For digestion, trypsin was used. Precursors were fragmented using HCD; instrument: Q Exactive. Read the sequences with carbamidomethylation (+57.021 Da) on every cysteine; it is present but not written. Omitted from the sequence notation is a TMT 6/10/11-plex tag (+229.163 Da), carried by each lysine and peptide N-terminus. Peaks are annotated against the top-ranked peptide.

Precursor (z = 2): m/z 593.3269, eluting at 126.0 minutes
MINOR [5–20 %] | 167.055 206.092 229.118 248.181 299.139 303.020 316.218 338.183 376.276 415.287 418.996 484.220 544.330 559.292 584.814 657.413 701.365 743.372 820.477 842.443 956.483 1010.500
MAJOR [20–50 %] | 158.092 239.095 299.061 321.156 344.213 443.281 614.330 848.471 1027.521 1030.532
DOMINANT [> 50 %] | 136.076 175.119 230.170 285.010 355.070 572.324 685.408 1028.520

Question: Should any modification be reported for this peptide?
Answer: None to report.

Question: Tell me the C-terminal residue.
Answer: Arginine, R.

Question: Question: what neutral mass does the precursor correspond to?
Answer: Mass (neutral) 1184.639 Da, computed as (m/z − 1.00728) × 2.

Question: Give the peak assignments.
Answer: 175.119 -> y1 +R, 338.183 -> y2 +Y, 614.330 -> y4 +LY, 743.372 -> y5 +E, 842.443 -> y6 +V, 344.213 -> b1 +N, 443.281 -> b2 +V, 572.324 -> b3 +E, 685.408 -> b4 +L, 848.471 -> b5 +Y, 158.092 -> y1-NH3, 321.156 -> y2-NH3, 484.220 -> y3-NH3, 316.218 -> a1, 415.287 -> a2, 544.330 -> a3, 657.413 -> a4, 820.477 -> a5, 584.814 -> prec-NH3++, 229.118 -> internal-VE, 136.076 -> imm(Y), 230.170 -> whole tag

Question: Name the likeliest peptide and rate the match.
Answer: NVELYYR, 99%